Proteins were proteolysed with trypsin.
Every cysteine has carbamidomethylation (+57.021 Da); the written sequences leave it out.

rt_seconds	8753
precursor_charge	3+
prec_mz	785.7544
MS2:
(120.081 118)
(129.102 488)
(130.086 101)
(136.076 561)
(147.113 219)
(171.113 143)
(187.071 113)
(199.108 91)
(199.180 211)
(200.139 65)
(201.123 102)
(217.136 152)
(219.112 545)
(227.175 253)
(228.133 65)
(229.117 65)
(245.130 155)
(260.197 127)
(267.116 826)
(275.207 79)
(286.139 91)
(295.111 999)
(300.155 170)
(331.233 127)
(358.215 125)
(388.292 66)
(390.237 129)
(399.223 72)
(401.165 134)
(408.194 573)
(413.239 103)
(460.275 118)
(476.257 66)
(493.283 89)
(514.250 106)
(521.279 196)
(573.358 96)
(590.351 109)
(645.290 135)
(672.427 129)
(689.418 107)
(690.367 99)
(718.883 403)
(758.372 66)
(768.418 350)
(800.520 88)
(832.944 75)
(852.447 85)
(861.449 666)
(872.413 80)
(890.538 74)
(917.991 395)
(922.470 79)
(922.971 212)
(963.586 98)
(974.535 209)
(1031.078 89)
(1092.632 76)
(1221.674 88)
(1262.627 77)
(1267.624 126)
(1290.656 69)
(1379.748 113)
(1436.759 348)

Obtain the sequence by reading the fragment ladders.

From precursor m/z 785.7544 and charge 3+, the neutral mass comes to 2354.241 Da.

y series, read from the C-terminus, beginning at water plus a proton (19.018):
y1 147.113: +128.095 = K
y2 260.197: +113.084 = L/I
y3 331.233: +71.036 = A
y4 460.275: +129.042 = E
y5 573.358: +113.083 = L/I
y6 672.427: +99.069 = V
y7 800.520: +128.093 = K
y8 963.586: +163.066 = Y
y9 1092.632: +129.046 = E
y10 1221.674: +129.042 = E
y12 1379.748: +158.074 = possibly A + S, or G + T (order not shown)
y13 1436.759: +57.011 = G
MH+ exceeds the last y ion by 918.49, corresponding to an unassigned stretch

b ions: N-terminus first, starting mass one proton (1.007):
b2 295.111: +294.104 = possibly F + M(+15.99), or M + Y (order not shown)
b3 408.194: +113.083 = L/I
b4 521.279: +113.085 = L/I

From b 521.279, y 1436.759 and the neutral mass: 398.22 = an unassigned stretch

So far the sequence reads <294.104>LL<398.22>G<158.074>EEYKVLEALK, with masses in place of the unread parts. L = Leu or Ile.

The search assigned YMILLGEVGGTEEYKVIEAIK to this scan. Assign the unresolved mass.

YM weighs 294.104, for the gap of 294.104.
LGEV weighs 398.217, for the gap of 398.22.
GT weighs 158.069, for the gap of 158.074.
Whole peptide: calculated 2354.244 Da, measured 2354.241.

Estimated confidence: almost certain, 99%
Peak annotations:
- 295.111: b2
- 267.116: a2
- 861.449: y16++
- 408.194: b3
- 136.076: imm. Y
- 129.102: y1-H2O
- 718.883: y13++
- 917.991: y17++
- 768.418: y14++
- 1436.759: y13
- 227.175: internal IL
- 147.113: y1
- 199.180: internal IL-CO
- 974.535: y18++
- 521.279: b4
- 300.155: internal LGE
- 245.130: internal MI
- 217.136: internal MI-CO
- 171.113: internal LG
- 672.427: y6
- 260.197: y2
- 331.233: y3
- 358.215: internal MIL
- 460.275: y4
- 1379.748: y12
- 187.071: internal GE
- 413.239: internal LLGE
- 201.123: internal EV-CO
- 130.086: y1-NH3
- 690.367: y12++
- 963.586: y8
- 573.358: y5
- 286.139: internal GEV
- 493.283: a4
- 1031.078: y19++
- 800.520: y7
- 1221.674: y10
- 852.447: y16-H2O++
- 1092.632: y9
- 832.944: y15++
- 399.223: internal LGEV
- 229.117: internal EV